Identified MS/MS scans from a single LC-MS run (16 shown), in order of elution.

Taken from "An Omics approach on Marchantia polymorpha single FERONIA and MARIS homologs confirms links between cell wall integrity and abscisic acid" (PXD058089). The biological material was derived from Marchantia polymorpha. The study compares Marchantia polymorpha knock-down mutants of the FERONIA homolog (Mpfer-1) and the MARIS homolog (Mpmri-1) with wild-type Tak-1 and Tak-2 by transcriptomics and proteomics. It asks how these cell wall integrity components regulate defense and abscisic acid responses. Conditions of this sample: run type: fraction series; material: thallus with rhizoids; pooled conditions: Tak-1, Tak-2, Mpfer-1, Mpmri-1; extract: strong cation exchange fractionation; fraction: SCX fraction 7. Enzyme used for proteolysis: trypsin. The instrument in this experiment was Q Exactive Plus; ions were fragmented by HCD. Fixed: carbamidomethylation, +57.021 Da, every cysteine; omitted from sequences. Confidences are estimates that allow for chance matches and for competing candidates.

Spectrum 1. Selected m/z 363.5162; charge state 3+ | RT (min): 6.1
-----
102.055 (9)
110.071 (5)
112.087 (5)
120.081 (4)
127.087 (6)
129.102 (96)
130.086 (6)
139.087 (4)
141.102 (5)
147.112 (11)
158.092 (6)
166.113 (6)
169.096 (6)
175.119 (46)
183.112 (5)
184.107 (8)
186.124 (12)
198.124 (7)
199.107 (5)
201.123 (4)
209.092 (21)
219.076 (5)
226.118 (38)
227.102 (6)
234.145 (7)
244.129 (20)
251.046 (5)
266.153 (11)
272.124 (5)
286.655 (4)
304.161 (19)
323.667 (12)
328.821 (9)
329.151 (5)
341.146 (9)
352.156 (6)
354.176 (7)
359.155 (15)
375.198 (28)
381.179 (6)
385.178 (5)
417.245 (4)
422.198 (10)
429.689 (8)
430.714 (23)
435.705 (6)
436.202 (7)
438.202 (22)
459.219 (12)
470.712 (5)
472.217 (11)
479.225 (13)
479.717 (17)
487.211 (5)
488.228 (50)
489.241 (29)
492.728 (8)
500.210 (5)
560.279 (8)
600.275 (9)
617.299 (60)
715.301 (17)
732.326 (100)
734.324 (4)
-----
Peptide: IDKDGANAER (0.99)
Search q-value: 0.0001
Fragment ions:
y7: 732.326
y6: 617.299
y9 2+: 488.228
y1: 175.119
y4: 489.241
y3: 375.198
y8 2+: 430.714
int DK: 244.129
y2: 304.161
y9-NH3 2+: 479.717
y7-NH3: 715.301
int DKD: 359.155
y9-H2O 2+: 479.225
y4-NH3: 472.217
y8-NH3 2+: 422.198
y6-NH3: 600.275
E immonium: 102.055
y5: 560.279
y1-NH3: 158.092
R-NH3 immonium: 112.087
a2: 201.123

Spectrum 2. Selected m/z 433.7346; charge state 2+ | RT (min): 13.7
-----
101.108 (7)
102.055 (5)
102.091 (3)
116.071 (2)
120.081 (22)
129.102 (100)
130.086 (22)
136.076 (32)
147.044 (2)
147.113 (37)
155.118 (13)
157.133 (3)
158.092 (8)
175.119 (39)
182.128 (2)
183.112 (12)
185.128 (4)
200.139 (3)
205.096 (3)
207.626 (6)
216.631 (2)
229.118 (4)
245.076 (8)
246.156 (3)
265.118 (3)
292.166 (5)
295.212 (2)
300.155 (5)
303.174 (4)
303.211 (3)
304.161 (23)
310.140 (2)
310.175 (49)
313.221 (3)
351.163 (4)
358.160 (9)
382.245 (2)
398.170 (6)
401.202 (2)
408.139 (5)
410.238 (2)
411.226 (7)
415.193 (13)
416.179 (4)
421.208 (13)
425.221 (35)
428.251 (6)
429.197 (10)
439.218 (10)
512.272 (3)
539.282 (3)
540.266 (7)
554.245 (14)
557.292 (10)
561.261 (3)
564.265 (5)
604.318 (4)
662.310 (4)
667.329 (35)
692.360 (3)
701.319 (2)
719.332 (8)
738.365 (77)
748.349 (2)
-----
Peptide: KALDEYK (0.99)
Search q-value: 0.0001
Fragment ions:
y1-H2O: 129.102
y6: 738.365
y2: 310.175
y1: 147.113
prec-NH3 2+: 425.221
y5: 667.329
Y immonium: 136.076
y1-NH3: 130.086
y4: 554.245
y3-H2O: 421.208
b2-NH3: 183.112
y3: 439.218
int ALDE: 429.197
b5: 557.292
int LDE: 358.160
int DE: 245.076
b4-NH3: 411.226
b5-NH3: 540.266
a1: 101.108
b4: 428.251
E immonium: 102.055
y2-H2O: 292.166
int ALD: 300.155
int DEY: 408.139
int LD: 229.118
int AL: 185.128
b2: 200.139
int AL-CO: 157.133
b3: 313.221
b5-H2O: 539.282
b3-H2O: 295.212
b4-H2O: 410.238
b2-H2O: 182.128

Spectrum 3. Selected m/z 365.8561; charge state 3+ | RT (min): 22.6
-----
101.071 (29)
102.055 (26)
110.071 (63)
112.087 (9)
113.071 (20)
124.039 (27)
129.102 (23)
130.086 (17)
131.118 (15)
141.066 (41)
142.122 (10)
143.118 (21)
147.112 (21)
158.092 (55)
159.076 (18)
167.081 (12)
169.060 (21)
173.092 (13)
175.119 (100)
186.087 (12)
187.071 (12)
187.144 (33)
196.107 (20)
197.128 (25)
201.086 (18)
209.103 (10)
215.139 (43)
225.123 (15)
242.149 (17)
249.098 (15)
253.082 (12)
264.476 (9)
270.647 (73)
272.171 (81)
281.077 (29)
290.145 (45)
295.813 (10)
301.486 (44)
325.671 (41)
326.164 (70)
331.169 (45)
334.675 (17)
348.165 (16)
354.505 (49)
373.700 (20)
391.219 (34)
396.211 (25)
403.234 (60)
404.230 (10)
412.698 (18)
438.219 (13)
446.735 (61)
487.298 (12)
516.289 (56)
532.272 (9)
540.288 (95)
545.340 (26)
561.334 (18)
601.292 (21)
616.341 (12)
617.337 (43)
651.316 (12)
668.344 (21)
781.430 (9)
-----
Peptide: NAELQHIDR (0.99)
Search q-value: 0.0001
Fragment ions:
y1: 175.119
y4: 540.288
y4 2+: 270.647
y5-NH3 2+: 326.164
H immonium: 110.071
y7-H2O 2+: 446.735
y3: 403.234
a2: 158.092
y2: 290.145
y5-H2O 2+: 325.671
y6 2+: 391.219
Q immonium: 101.071
E immonium: 102.055
y5: 668.344
b2-NH3: 169.060
int AE: 201.086
y5 2+: 334.675
int LQ: 242.149
int AE-CO: 173.092
b2: 186.087
y5-NH3: 651.316
R-NH3 immonium: 112.087
y6: 781.430

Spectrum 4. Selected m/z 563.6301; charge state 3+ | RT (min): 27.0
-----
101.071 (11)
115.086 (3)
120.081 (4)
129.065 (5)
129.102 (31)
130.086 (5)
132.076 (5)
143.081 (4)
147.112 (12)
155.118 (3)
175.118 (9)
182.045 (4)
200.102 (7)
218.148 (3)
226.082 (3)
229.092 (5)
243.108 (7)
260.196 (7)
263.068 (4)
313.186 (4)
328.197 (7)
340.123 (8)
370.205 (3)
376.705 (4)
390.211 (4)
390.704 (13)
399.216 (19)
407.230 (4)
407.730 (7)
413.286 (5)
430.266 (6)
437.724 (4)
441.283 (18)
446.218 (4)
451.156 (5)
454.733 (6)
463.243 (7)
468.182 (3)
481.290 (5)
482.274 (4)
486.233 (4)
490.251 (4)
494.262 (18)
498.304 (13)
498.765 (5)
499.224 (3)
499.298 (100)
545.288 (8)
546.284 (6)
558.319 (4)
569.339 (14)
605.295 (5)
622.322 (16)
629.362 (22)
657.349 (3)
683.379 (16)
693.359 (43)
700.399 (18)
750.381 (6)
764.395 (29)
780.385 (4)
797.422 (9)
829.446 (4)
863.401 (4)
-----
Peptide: KAGAIGANNQAAQSM[Oxidation]LK (0.99)
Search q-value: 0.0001
Fragment ions:
y6: 693.359
y1-H2O: 129.102
y7: 764.395
y6-CH4SO: 629.362
b9 2+: 399.216
y7-CH4SO: 700.399
b5: 441.283
y4: 494.262
y5: 622.322
b8: 683.379
b7: 569.339
b9-NH3 2+: 390.704
b6: 498.304
y1: 147.112
Q immonium: 101.071
b9: 797.422
y2: 260.196
b10 2+: 463.243
b4: 328.197
int NQ: 243.108
int QA: 200.102
b10-NH3 2+: 454.733
y4-CH4SO: 430.266
y5-NH3: 605.295
y1-NH3: 130.086
a5: 413.286
int AG: 129.065
int NN: 229.092
b11 2+: 498.765
y5-CH4SO: 558.319
b11-NH3 2+: 490.251
y8-H2O 2+: 437.724
b3-H2O 2+: 120.081
y3: 407.230
int AA: 143.081
int AGAI: 313.186
int AA-CO: 115.086

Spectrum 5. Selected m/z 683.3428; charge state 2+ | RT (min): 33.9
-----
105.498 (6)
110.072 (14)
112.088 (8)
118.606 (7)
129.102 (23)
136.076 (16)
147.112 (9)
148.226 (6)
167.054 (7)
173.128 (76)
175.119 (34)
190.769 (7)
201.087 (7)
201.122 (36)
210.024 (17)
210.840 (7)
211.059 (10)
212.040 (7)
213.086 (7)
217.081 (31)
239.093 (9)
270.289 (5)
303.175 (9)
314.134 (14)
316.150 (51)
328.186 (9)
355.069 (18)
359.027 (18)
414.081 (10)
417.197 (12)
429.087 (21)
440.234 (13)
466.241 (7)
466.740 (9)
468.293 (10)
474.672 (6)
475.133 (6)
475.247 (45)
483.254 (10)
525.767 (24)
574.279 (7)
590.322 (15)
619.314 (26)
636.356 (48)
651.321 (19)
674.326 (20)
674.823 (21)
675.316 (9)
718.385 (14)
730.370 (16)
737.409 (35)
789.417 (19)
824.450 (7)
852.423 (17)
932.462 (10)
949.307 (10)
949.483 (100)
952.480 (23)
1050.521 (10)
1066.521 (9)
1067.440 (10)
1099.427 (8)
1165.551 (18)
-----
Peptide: SLDTPDTPVHQR (0.99)
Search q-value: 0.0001
Fragment ions:
y8: 949.483
a2: 173.128
b3: 316.150
y5: 636.356
y8 2+: 475.247
b2: 201.122
y6: 737.409
y1: 175.119
int DT: 217.081
y9 2+: 525.767
prec-NH3 2+: 674.823
prec-H2O 2+: 674.326
y10: 1165.551
y7: 852.423
H immonium: 110.072
int DTP: 314.134
y3: 440.234
b4: 417.197
y8-NH3: 932.462
y9: 1050.521
y2: 303.175
R-NH3 immonium: 112.088
y8-H2O 2+: 466.241
y10-H2O 2+: 574.279
int PD: 213.086

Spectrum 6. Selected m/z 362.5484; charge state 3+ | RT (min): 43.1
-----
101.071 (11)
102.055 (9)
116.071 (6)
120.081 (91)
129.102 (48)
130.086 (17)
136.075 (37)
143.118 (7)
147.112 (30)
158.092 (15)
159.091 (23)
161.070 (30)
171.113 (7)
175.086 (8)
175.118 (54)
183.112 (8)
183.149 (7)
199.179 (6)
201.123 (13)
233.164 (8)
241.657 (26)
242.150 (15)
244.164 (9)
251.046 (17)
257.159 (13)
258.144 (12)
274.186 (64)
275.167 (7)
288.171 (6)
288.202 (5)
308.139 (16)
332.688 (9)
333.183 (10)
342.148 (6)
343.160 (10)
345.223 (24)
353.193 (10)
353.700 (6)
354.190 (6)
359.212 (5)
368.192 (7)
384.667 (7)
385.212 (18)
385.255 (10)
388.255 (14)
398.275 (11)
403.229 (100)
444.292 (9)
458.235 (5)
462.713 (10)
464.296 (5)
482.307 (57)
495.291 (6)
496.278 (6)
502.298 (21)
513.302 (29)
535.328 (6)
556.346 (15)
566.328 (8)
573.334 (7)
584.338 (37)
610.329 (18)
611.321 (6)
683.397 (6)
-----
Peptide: KLGVDAVEVR (0.99)
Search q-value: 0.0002
Fragment ions:
y3: 403.229
y2: 274.186
y1: 175.118
b6: 584.338
b5: 513.302
y4: 502.298
a6: 556.346
y1-NH3: 158.092
b4: 398.275
int GVDA: 343.160
E immonium: 102.055
b6-H2O: 566.328
y5: 573.334
b5-H2O: 495.291
b5-NH3: 496.278

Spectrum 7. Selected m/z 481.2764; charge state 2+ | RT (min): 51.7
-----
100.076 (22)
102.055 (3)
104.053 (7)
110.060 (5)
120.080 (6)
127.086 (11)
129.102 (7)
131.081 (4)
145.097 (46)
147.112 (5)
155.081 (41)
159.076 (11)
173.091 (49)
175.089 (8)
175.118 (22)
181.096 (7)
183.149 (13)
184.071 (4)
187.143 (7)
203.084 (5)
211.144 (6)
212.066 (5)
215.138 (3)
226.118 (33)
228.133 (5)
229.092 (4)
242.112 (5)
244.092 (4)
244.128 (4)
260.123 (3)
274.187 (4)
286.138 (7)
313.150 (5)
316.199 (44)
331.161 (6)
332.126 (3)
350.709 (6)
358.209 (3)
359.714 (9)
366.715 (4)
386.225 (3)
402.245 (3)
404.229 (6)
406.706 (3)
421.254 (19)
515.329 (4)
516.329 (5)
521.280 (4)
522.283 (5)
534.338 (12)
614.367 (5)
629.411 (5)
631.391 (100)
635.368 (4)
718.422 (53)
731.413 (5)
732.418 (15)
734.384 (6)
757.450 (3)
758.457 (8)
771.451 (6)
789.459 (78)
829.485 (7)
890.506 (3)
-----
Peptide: ATASPIFVR (0.99)
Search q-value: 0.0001
Fragment ions:
y5: 631.391
y7: 789.459
y6: 718.422
b2: 173.091
a2: 145.097
y5 2+: 316.199
b2-H2O: 155.081
b3-H2O: 226.118
y1: 175.118
y3: 421.254
int PI-CO: 183.149
y4: 534.338
int AS: 159.076
y6 2+: 359.714
b4: 331.161
int PI: 211.144
F immonium: 120.080
y6-H2O 2+: 350.709
y3-NH3: 404.229
y7-H2O: 771.451
b4-H2O: 313.150
y5-NH3: 614.367
int TAS-H2O: 242.112
y4-H2O: 516.329
y2: 274.187
int AS-CO: 131.081
b3: 244.128
int TAS: 260.123
y7-H2O 2+: 386.225
y8: 890.506
int PIF: 358.209

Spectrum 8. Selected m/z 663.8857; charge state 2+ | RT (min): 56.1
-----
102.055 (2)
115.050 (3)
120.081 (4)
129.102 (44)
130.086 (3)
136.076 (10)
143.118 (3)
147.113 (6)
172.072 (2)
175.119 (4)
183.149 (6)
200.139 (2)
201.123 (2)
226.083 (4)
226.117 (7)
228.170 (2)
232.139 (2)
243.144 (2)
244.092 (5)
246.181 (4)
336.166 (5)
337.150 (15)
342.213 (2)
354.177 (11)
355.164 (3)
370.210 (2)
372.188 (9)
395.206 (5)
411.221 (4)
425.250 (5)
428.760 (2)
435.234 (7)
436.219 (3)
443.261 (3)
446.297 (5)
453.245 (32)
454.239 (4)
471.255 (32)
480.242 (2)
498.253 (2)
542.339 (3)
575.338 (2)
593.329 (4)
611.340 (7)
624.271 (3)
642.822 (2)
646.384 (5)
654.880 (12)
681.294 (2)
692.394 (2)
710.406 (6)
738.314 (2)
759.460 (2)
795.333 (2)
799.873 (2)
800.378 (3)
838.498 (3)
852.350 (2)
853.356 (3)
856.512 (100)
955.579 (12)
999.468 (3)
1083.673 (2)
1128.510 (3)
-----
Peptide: ENKVPIAESLVK (0.99)
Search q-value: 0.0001
Fragment ions:
y8: 856.512
y1-H2O: 129.102
b4-H2O: 453.245
b4: 471.255
y9: 955.579
prec-H2O 2+: 654.880
b3-H2O: 354.177
b3: 372.188
int PIAESL: 611.340
y1: 147.113
y4: 446.297
b2: 244.092
int PIAE: 411.221
b2-H2O: 226.083
y2: 246.181
a4: 443.261
b3-NH3: 355.164
y1-NH3: 130.086
y10 2+: 542.339
y8-H2O: 838.498
y5: 575.338
y10: 1083.673
y7: 759.460
int NKV: 342.213
y2-H2O: 228.170
y8 2+: 428.760
int NK: 243.144
int PIAES: 498.253
a1: 102.055
int SL: 201.123
Another precursor seems to contribute: GGGSYGFGSGYGSGGGGGGDYGR, 3+, precursor 662.61. Ions: b2 115.050, b3 172.072, y1 175.119, y2 232.139, y3 395.206, y6 624.271, y7 681.294, y8 738.314, y9 795.333

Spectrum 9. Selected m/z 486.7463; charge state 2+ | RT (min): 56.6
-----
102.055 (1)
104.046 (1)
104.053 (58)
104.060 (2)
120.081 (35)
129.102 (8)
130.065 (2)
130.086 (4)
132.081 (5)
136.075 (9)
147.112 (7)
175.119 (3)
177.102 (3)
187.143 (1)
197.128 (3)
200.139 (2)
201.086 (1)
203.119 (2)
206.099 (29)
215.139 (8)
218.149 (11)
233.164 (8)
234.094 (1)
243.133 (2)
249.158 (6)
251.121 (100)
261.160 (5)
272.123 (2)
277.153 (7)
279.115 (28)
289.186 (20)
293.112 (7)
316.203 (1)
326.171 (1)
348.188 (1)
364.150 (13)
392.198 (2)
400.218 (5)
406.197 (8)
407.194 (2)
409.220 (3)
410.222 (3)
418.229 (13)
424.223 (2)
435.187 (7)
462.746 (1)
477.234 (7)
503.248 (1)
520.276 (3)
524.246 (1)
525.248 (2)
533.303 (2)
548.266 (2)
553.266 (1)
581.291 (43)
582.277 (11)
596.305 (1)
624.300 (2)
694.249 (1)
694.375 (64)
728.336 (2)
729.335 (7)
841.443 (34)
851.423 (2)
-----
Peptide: MFIYEAAK (0.99)
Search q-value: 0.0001
Fragment ions:
a2: 251.121
y6: 694.375
M immonium: 104.053
y5: 581.291
F immonium: 120.081
y7: 841.443
b2: 279.115
y3: 289.186
int YEA: 364.150
y4: 418.229
y2: 218.149
Y immonium: 136.075
int FI-CO: 233.164
y1-H2O: 129.102
int IYE: 406.197
y1: 147.112
int YE: 293.112
int IY: 277.153
int YEAA: 435.187
int IYEA: 477.234
int IY-CO: 249.158
int FI: 261.160
y4-H2O: 400.218
y1-NH3: 130.086
int FIY: 424.223
b3: 392.198
y2-H2O: 200.139
int EAA: 272.123
int FIYE: 553.266
E immonium: 102.055
int EA: 201.086

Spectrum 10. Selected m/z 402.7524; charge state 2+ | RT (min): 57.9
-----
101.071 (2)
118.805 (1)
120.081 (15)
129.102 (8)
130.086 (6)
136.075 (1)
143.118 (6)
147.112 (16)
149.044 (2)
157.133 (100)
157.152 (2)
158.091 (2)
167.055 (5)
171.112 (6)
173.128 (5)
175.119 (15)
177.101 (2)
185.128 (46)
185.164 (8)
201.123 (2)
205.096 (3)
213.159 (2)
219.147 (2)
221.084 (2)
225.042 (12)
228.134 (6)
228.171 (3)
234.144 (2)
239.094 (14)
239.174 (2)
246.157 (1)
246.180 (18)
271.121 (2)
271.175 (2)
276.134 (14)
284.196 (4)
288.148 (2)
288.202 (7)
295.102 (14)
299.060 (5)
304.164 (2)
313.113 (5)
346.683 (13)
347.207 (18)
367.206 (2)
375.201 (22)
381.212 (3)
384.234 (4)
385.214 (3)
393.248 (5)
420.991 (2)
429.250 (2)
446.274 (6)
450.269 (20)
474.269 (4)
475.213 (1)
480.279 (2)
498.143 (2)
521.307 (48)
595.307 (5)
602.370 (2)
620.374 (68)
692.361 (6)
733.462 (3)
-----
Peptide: ALVAGFVK (0.99)
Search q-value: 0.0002
Fragment ions:
a2: 157.133
y6: 620.374
y5: 521.307
b2: 185.128
int VAGF: 375.201
y4: 450.269
y2: 246.180
y1: 147.112
F immonium: 120.081
int AGF: 276.134
y1-H2O: 129.102
int LV-CO: 185.164
int VA-CO: 143.118
int VAG: 228.134
int VA: 171.112
y1-NH3: 130.086
y3: 393.248
b3: 284.196
y2-H2O: 228.171
int GF: 205.096
y7: 733.462
int LV: 213.159
int GF-CO: 177.101
int GFV: 304.164

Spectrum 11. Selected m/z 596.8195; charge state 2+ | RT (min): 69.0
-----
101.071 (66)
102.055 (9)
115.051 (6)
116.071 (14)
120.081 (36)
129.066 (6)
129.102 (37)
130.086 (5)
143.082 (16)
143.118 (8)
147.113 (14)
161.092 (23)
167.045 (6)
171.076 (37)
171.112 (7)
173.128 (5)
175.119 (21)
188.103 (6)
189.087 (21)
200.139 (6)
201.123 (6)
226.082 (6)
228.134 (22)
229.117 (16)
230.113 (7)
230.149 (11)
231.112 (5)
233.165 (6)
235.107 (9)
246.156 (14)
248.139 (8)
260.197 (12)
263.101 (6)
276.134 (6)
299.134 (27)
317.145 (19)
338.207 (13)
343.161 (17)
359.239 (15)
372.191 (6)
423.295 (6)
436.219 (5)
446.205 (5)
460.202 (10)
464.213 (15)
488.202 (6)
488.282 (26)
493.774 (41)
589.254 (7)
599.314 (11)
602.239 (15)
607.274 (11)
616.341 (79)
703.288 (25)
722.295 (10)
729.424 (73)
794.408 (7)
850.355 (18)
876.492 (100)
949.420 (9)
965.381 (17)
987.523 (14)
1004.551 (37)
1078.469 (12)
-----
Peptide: STQFIQELAR (0.99)
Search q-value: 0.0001
Fragment ions:
y7: 876.492
y5: 616.341
y6: 729.424
Q immonium: 101.071
y8-H2O 2+: 493.774
y8: 1004.551
b2-H2O: 171.076
F immonium: 120.081
b3-H2O: 299.134
y4: 488.282
a2: 161.092
y1: 175.119
b2: 189.087
b3: 317.145
b4: 464.213
y3: 359.239
y2: 246.156
y8-NH3: 987.523
y5-NH3: 599.314
E immonium: 102.055
int QF-CO: 248.139
int TQ: 230.113
int QF: 276.134
b4-H2O: 446.205
a4: 436.219

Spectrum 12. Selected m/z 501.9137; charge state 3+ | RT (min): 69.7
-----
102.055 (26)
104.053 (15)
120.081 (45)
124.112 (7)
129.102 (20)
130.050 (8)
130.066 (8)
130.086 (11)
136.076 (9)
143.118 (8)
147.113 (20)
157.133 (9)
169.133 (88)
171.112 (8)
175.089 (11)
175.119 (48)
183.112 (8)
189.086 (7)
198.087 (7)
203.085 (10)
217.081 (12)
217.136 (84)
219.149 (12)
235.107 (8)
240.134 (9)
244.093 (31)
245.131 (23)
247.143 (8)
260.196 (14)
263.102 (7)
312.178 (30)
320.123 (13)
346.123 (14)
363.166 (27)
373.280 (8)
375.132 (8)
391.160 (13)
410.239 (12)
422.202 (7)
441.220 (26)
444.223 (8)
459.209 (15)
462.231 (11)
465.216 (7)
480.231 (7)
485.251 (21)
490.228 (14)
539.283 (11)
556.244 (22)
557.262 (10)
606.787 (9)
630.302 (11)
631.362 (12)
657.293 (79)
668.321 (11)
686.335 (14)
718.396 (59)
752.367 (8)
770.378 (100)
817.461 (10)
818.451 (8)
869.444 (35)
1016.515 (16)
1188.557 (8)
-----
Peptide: IMAGDFVLTDEHR (0.99)
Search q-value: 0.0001
Fragment ions:
y6: 770.378
a2: 217.136
y5: 657.293
y1: 175.119
F immonium: 120.081
y7: 869.444
int AGD: 244.093
y2: 312.178
y3: 441.220
E immonium: 102.055
b2: 245.131
y4: 556.244
y8: 1016.515
int LTDE: 459.209
M immonium: 104.053
int TDE: 346.123
int AGDF: 391.160
int GDF: 320.123
int TD: 217.081
int FV-CO: 219.149
int MA-CO: 175.089
y11 2+: 630.302
int MA: 203.085
y9-H2O 2+: 557.262
y10: 1188.557
y6-H2O: 752.367
int MAGD: 375.132
int FV: 247.143
int DF-CO: 235.107
int TD-CO: 189.086
int DF: 263.102

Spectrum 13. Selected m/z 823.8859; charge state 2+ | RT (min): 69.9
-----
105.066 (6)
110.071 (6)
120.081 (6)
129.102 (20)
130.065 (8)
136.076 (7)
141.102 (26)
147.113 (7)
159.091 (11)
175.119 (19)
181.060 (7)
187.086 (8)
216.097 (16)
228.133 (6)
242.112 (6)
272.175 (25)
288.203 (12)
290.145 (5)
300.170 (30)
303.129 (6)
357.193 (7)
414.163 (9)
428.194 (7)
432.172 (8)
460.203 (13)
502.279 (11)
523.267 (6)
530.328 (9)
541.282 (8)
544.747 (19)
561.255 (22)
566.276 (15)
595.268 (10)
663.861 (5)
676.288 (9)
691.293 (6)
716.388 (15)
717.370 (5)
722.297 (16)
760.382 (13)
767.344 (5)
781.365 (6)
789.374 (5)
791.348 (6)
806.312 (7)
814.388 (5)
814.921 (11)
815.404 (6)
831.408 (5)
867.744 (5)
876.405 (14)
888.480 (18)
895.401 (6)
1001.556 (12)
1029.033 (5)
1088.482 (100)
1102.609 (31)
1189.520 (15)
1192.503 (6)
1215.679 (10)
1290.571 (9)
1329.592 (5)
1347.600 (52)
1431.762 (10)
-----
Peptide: IWGTTPDSIDAAEDR (0.99)
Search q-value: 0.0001
Fragment ions:
y10: 1088.482
y13: 1347.600
b2: 300.170
a2: 272.175
y10 2+: 544.747
y1: 175.119
y11: 1189.520
y8: 876.405
W immonium: 159.091
y11 2+: 595.268
y6: 676.288
y12: 1290.571
b5-H2O: 541.282
b3: 357.193
y13-H2O: 1329.592
y7: 789.374
y14 2+: 767.344
y2: 290.145
Another precursor seems to contribute: SQSEITLKDDLELR, 2+, precursor 823.93. Ions: b2 216.097, y2 288.203, b3 303.129, b4 432.172, y4 530.328, y6 760.382, y7 888.480, y8 1001.556, y9 1102.609, y12 1431.762

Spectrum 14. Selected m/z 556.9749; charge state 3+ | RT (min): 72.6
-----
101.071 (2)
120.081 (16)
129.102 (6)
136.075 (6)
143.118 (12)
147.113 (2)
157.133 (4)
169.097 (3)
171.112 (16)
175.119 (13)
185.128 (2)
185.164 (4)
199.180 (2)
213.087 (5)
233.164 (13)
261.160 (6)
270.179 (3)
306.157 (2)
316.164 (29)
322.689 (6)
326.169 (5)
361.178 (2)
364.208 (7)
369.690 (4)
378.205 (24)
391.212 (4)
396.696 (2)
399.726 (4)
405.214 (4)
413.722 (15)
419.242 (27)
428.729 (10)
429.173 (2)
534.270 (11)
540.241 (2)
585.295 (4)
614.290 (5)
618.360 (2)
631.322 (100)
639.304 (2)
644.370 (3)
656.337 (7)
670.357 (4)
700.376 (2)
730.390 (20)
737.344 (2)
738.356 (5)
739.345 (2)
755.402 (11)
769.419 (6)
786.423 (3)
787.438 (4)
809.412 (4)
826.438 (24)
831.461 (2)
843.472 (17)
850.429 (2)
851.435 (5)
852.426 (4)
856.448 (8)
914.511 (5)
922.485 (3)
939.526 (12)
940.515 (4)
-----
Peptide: VAVKDNQALVPDLMR (0.99)
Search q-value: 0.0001
Fragment ions:
y5: 631.322
y5 2+: 316.164
y3: 419.242
b7 2+: 378.205
b8: 826.438
y6: 730.390
y7: 843.472
b2: 171.112
b8 2+: 413.722
y1: 175.119
b9: 939.526
a2: 143.118
b7: 755.402
y4: 534.270
int PDL: 326.169
y5-NH3: 614.290
int PD: 213.087
y8: 914.511
b8-NH3 2+: 405.214
b7-NH3 2+: 369.690
b8-NH3: 809.412
int AL-CO: 157.133
b3: 270.179
Q immonium: 101.071
int AL: 185.128
int DNQA: 429.173
y12 2+: 700.376
y2: 306.157

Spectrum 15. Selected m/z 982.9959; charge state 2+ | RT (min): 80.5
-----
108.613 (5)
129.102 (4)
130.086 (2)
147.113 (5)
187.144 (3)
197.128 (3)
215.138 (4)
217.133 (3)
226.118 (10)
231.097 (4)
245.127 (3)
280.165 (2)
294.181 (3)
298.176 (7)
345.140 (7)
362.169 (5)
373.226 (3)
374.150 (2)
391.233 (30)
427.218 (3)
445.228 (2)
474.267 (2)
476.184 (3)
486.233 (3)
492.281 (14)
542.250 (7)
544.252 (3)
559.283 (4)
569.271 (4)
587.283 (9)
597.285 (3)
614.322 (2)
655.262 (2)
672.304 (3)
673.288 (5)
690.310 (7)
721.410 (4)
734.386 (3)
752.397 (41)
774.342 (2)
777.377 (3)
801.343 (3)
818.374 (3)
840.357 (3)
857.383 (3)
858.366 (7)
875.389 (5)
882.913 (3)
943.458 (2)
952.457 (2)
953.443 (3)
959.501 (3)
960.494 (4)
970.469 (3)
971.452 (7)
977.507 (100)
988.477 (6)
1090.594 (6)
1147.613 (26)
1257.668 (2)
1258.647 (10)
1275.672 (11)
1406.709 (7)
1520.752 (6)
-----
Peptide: LTTENMQGIPQPYTPFK (0.99)
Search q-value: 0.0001
Fragment ions:
y8: 977.507
y6: 752.397
y3: 391.233
y10: 1147.613
y4: 492.281
y11: 1275.672
y11-NH3: 1258.647
int PQ: 226.118
int PQPYT: 587.283
b5-NH3: 542.250
b9-NH3: 971.452
y12: 1406.709
b6: 690.310
b8-NH3: 858.366
int TEN: 345.140
b3-H2O: 298.176
y13: 1520.752
b9: 988.477
y9: 1090.594
b8: 875.389
int PYT: 362.169
y1: 147.113
b6-NH3: 673.288
int TE: 231.097
b2: 215.138
y1-H2O: 129.102
y6-H2O: 734.386
y8-H2O: 959.501
b8-H2O: 857.383
b9-H2O: 970.469
int PF: 245.127
b4-H2O: 427.218
b6-H2O: 672.304
b2-H2O: 197.128
y2: 294.181
b7-NH3: 801.343
int TENM: 476.184
b7: 818.374
int PF-CO: 217.133
int PQPY: 486.233
a2: 187.144
y3-H2O: 373.226
b4: 445.228
int NMQ: 374.150
y4-H2O: 474.267
y11-H2O: 1257.668
y1-NH3: 130.086

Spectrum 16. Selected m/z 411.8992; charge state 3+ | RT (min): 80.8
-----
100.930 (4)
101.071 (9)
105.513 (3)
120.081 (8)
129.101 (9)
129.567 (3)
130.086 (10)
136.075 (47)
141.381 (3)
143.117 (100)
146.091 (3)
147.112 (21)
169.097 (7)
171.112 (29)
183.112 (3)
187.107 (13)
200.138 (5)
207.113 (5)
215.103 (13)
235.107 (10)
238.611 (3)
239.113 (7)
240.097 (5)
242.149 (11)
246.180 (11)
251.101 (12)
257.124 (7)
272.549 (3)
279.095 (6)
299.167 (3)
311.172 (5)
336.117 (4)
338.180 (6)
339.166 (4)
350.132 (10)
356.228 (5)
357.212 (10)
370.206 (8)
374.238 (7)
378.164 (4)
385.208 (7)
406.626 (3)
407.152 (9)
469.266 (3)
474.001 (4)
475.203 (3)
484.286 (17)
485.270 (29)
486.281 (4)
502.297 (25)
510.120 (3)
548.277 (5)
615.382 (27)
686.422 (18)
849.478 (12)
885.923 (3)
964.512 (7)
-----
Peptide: GIVDYALQQVK (0.99)
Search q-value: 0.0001
Fragment ions:
a2: 143.117
Y immonium: 136.075
y4-NH3: 485.270
b2: 171.112
y5: 615.382
y4: 502.297
y1: 147.112
y6: 686.422
y4-H2O: 484.286
int VD-CO: 187.107
int VD: 215.103
int DY-CO: 251.101
y7: 849.478
int LQ: 242.149
y2: 246.180
y1-NH3: 130.086
y3-NH3: 357.212
int DYA: 350.132
int YA: 235.107
Q immonium: 101.071
y1-H2O: 129.101
int LQQ: 370.206
y8: 964.512
y3: 374.238
int QQ: 257.124
b4: 385.208
int DY: 279.095
b5: 548.277
int YA-CO: 207.113
y3-H2O: 356.228
int VDY: 378.164